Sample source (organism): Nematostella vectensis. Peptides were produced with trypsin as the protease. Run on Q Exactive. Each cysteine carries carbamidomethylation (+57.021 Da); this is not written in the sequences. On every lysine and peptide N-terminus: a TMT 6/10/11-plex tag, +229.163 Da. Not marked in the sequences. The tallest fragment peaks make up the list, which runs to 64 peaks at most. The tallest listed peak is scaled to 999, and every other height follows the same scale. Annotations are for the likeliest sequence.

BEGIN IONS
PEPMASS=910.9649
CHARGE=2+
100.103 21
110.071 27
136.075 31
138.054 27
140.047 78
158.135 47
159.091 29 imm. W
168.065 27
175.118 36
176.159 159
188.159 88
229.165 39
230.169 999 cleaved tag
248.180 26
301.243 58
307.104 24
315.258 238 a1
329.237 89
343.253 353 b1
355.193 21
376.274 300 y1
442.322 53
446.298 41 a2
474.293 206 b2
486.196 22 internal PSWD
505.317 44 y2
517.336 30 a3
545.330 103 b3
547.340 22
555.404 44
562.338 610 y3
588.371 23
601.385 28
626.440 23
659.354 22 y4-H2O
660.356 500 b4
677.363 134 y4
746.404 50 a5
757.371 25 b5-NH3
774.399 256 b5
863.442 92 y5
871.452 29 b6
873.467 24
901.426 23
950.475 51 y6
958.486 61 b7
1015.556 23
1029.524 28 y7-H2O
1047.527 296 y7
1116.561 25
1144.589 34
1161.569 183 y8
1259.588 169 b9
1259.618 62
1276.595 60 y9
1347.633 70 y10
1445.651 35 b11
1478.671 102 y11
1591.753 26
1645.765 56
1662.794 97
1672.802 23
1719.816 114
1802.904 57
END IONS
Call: IMADNPSWDGEK (0.99)
Modified residues: only the fixed ones; Elemental formula: C74[13C]8H127N17[15N]2O25S; Precursor mass error: -1.5 ppm; Intensity explained: 77%; Bonds covered: 11 of 11; From protein: MPN domain-containing protein (NEMVEDRAFT_v1g185061, A7S335); Residues: 2138-2149; Taxon: Nematostella vectensis; Residues whose order the peaks leave open: none